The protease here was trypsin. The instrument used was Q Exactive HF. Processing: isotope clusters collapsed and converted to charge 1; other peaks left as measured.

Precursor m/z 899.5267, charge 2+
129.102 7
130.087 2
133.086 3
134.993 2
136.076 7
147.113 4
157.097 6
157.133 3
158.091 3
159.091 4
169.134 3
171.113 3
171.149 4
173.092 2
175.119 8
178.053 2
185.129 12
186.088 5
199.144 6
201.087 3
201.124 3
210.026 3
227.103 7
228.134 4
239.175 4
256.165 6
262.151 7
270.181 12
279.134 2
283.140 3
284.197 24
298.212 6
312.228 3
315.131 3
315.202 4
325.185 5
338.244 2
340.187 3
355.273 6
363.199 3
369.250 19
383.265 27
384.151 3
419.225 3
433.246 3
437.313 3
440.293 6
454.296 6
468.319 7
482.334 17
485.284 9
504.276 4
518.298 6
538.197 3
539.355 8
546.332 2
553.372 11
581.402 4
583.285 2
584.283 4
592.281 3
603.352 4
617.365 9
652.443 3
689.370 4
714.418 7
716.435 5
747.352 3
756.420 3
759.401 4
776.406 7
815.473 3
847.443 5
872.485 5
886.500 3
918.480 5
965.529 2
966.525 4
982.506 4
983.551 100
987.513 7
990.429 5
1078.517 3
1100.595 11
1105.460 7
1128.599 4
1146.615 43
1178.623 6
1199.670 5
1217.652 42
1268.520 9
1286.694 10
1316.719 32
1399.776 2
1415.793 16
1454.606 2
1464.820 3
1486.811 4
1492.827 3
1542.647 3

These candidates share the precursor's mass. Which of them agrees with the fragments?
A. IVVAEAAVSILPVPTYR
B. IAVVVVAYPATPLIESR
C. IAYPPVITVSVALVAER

B, i.e. IAVVVVAYPATPLIESR.

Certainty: 99%
What each peak is: imm Y (136.08), a_2 (157.13), y_1-NH3 (158.09), int AV (171.11), int VV-CO (171.15), int AT (173.09), y_1 (175.12), b_2 (185.13), int VV (199.14), y_2 (262.15), int AVV (270.18), b_3 (284.20), int VVV (298.21), a_4 (355.27), int AVVV (369.25), b_4 (383.27), int VVAY (433.25), b_5 (482.33), y_4 (504.28), b_6 (581.40), y_5 (617.37), b_7 (652.44), y_6 (714.42), y_8 (886.50), y_9-NH3 (966.53), y_9 (983.55), y_10-H2O (1128.60), y_10 (1146.62), y_11 (1217.65), y_12 (1316.72), y_13 (1415.79)